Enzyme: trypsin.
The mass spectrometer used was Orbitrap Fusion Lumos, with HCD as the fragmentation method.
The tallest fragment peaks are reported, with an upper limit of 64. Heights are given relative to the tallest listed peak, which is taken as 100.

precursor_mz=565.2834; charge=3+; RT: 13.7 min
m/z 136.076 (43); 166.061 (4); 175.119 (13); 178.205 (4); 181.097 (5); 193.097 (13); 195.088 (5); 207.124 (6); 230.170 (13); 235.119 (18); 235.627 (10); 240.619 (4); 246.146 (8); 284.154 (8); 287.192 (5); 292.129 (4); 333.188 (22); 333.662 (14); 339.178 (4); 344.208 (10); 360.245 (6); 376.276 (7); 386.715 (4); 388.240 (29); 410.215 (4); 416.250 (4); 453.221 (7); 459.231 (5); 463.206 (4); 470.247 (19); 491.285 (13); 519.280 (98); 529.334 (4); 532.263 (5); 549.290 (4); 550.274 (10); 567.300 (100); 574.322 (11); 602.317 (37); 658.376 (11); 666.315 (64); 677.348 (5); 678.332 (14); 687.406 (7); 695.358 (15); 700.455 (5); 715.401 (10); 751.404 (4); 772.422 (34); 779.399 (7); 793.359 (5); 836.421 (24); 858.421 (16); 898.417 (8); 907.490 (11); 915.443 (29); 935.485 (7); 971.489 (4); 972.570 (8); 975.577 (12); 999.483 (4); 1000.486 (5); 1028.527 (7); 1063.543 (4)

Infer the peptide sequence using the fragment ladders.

Converting the precursor at m/z 565.2834 (3+) to neutral mass gives 1692.828 Da.

y series | from C-terminus | start H2O + H+ (19.018):
y1 175.119: +156.101 = R
y3 333.188: +158.069 = possibly A + S, or G + T
y4 470.247: +137.059 = H
y5 567.300: +97.053 = P
y6 695.358: +128.058 = Q
y7 858.421: +163.063 = Y
y8 915.443: +57.022 = G
y9 1028.527: +113.084 = L/I
Remaining mass between the last y ion and MH+: 665.31 = a stretch of undetermined residues

The b series goes from the N-terminus, and its starting value is a proton (1.007):
b1 287.192: +286.185 = G with the terminal +229.16
b2 388.240: +101.048 = T
b3 519.280: +131.040 = M
b4 666.315: +147.035 = M(+15.99)
b5 779.399: +113.084 = L/I
b6 836.421: +57.022 = G
b7 999.483: +163.062 = Y

The steps fix (tmt)-GTMM(ox)LGYQPH[158.069]R, where a mass stands for residues that they leave open. Mass does not tell L from I, so L stands for either.

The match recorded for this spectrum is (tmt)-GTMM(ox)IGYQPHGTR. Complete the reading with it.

GT weighs 158.069, for the gap of 158.069.
Its calculated mass is 1692.828 Da, and the precursor gives 1692.828.

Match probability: 0.99
Peak assignments: 136.076 -> imm(Y), 175.119 -> y1, 195.088 -> int. HG, 207.124 -> int. PH-CO, 230.170 -> tag ion, 235.119 -> int. PH, 235.627 -> y4 2+, 284.154 -> y5 2+, 287.192 -> b1, 292.129 -> int. YQ, 333.188 -> y3, 339.178 -> y6-H2O 2+, 360.245 -> a2, 388.240 -> b2, 453.221 -> y4-NH3, 470.247 -> y4, 491.285 -> a3, 519.280 -> b3, 549.290 -> y5-H2O, 550.274 -> y5-NH3, 567.300 -> y5, 602.317 -> b4-CH4SO, 666.315 -> b4, 677.348 -> y6-H2O, 678.332 -> y6-NH3, 695.358 -> y6, 715.401 -> b5-CH4SO, 751.404 -> a5, 772.422 -> b6-CH4SO, 779.399 -> b5, 836.421 -> b6, 858.421 -> y7, 898.417 -> y8-NH3, 915.443 -> y8, 935.485 -> b7-CH4SO, 971.489 -> a7, 999.483 -> b7, 1000.486 -> b7 isotope, 1028.527 -> y9, 1063.543 -> b8-CH4SO